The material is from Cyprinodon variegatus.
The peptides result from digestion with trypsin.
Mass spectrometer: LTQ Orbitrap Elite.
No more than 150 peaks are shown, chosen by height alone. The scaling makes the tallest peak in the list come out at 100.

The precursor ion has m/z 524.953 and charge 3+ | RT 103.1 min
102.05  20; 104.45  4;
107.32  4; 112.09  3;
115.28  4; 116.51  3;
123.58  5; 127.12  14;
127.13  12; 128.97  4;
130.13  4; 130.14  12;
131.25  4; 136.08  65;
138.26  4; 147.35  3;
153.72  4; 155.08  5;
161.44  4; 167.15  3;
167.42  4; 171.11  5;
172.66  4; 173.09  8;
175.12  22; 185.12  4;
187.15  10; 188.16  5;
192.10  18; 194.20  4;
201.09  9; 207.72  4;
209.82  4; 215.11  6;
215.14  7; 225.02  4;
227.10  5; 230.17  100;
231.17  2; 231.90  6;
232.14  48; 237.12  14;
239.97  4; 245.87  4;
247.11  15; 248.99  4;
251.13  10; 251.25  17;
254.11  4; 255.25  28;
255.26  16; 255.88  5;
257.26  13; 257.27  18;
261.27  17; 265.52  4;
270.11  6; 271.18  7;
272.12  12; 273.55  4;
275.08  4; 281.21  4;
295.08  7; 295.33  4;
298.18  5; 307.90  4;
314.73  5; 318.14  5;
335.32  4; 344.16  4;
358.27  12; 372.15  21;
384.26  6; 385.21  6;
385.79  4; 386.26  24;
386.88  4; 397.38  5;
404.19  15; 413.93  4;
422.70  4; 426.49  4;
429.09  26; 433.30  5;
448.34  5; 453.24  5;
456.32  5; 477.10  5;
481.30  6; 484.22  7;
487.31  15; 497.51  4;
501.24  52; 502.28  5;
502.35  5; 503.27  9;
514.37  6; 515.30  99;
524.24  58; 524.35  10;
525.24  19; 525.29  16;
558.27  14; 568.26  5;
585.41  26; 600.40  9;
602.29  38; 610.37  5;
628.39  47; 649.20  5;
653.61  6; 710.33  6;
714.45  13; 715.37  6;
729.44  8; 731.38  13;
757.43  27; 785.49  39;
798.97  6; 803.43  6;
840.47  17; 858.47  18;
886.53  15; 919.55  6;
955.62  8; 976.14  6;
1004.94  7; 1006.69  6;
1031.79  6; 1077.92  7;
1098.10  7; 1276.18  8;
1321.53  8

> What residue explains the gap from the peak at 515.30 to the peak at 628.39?
Peak-to-peak difference 113.09; matches leucine or isoleucine (L/I), residue mass 113.08.

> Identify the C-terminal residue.
The residue is arginine (R).

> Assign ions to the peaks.
y1 +R at 175.12, y2 +G at 232.14, y4 +GD at 404.19, y5 +P at 501.24, y5++ at 251.13, y6 +T at 602.29, y7 +I at 715.37, b2 +(tmt)-GV at 386.26, b3 +E at 515.30, b4 +I at 628.39, b5 +E at 757.43, b6 +T at 858.47, y2-NH3 at 215.11, y5-NH3 at 484.22, b4-H2O at 610.37, b6-H2O at 840.47, a2 at 358.27, a3 at 487.31, a4 at 600.40, a5 at 729.44, internal PGD at 270.11, imm(E) at 102.05, imm(R-NH3) at 112.09, intact tag at 230.17, tag reporter at 127.12, tag reporter at 127.13, tag reporter at 130.13, tag reporter at 130.14, intact tag iso1 at 231.17

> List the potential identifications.
(tmt)-GVEIETITPGDGR (confident)

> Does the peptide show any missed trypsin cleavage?
Missed cleavages: none.

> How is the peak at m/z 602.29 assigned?
m/z 602.29, ion y6, the last 6 residues (TPGDGR), charge 1+.